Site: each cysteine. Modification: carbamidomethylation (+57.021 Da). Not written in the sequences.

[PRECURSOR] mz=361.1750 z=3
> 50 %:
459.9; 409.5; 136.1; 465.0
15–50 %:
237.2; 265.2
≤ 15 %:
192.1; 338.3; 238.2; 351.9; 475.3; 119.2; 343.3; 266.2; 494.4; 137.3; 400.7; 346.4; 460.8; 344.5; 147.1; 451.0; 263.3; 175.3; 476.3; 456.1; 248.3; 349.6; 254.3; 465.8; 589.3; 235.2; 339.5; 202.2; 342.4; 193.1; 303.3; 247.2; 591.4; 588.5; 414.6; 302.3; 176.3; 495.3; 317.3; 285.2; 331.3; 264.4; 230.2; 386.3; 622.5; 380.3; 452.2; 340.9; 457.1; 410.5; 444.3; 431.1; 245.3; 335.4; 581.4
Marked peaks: y1 +R = 175.3, y2 +Y = 338.3, y3 +H = 475.3, y5++ +NL = 351.9, y6++ +D = 409.5, y7++ +T = 459.9, b2 +YT = 265.2, b4 +DN = 494.4, b5-H2O = 589.3, a2 = 237.2, imm Y = 136.1, b4 13C = 495.3
Top hit: YTDNLHYR [99%]
Modified residues: none; Chemical formula: C48H68N14O15; Error: +4.0 ppm; Bonds covered: 7 of 7; Neutral mass: 1080.503 Da; Residues whose order the peaks leave open: none

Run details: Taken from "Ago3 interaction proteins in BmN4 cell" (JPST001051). The sample was obtained from Bombyx mori. The sample: strain: BmN4; material: cell lysate; extract: anti-Ago3 immunoprecipitate. The enzyme used for digestion was trypsin. Peptides were fragmented with CID and the spectra were recorded on LTQ Orbitrap Velos. The fragment scans are low resolution (about ±0.5 m/z).